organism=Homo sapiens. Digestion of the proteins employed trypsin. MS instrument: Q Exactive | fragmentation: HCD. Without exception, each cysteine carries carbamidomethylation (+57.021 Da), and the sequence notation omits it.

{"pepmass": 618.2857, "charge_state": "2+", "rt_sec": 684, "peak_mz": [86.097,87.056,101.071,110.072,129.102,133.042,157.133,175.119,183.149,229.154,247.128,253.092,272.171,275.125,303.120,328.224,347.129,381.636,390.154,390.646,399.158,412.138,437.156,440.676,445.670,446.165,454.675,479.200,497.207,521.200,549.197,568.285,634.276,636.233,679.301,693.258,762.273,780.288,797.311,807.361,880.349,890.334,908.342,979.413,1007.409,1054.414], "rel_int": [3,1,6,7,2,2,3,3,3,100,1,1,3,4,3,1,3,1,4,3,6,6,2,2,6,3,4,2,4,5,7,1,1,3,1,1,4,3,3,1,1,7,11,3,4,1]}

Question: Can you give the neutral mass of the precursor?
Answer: Applying (m/z − 1.00728) × 2 yields 1234.557 Da.

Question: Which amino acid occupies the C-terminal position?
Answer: L/I, that is, leucine or isoleucine.

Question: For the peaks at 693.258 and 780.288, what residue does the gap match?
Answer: The distance between the peaks is 87.030, which fits the residue mass of serine (S), 87.032.

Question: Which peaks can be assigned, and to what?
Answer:
229.154 y2 +PL
328.224 y3 +V
412.138 b3 +NCH
549.197 b4 +H
636.233 b5 +S
693.258 b6 +G
347.129 b6++
780.288 b7 +S
390.646 b7++
908.342 b8 +Q
454.675 b8++
1007.409 b9 +V
762.273 b7-H2O
381.636 b7-H2O++
890.334 b8-H2O
445.670 b8-H2O++
446.165 b8-NH3++
87.056 a1
521.200 a4
880.349 a8
979.413 a9
247.128 int. HH-CO
275.125 int. HH
86.097 immonium L/I
101.071 immonium Q
110.072 immonium H
133.042 immonium C(cam)

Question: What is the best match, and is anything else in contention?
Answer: NCHHSGSQVPL, probability 0.99